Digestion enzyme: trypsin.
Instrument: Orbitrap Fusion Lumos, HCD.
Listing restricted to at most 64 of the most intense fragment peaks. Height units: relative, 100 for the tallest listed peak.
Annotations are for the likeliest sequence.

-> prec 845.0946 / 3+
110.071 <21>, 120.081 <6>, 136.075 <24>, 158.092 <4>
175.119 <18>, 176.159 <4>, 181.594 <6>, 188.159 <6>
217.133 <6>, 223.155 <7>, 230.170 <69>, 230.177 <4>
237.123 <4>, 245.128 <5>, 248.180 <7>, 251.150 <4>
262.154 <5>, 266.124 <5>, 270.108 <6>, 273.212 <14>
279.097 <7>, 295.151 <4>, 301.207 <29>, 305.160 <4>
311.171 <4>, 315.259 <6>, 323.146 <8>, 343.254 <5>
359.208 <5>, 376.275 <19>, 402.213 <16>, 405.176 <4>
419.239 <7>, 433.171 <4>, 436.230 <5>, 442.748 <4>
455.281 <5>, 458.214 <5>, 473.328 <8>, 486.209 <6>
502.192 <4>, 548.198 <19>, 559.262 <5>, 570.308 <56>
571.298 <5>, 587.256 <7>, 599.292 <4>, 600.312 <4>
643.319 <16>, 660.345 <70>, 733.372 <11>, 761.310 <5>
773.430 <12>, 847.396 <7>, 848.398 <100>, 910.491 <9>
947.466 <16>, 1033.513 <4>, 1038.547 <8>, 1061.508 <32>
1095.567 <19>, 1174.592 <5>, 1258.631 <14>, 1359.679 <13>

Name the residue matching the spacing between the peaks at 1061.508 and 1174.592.
That is a gap of 113.084, so it matches leucine or isoleucine (L/I) (residue mass 113.084).

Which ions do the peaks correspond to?
y(1) +R at 175.119, y(3) +PF at 419.239, y(6) +PGS at 660.345, y(7) +I at 773.430, y(8) +H at 910.491, y(10) +GA at 1038.547, y(11) +G at 1095.567, y(12) +Y at 1258.631, y(13) +T at 1359.679, b(1) +[TMT6plex]-A at 301.207, b(3) +PG at 455.281, b(4) +D at 570.308, b(5) +Y at 733.372, b(6) +D at 848.398, b(7) +V at 947.466, b(8) +N at 1061.508, b(9) +I at 1174.592, y(1)-NH3 at 158.092, y(2)-NH3 at 305.160, y(3)-NH3 at 402.213, y(4)-NH3(2+) at 245.128, y(6)-NH3 at 643.319, a(1) at 273.212, a(8) at 1033.513, internal-HI-CO at 223.155, internal-HI at 251.150, internal-GAH at 266.124, internal-PGD at 270.108, internal-DY at 279.097, internal-GGAH at 323.146, internal-PGDY at 433.171, internal-PGDYD at 548.198, H immonium at 110.071, F immonium at 120.081, Y immonium at 136.075, intact tag at 230.170

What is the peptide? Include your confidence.
* [TMT6plex]-APGDYDVNITYGGAHIPGSPFR (prob. 0.99)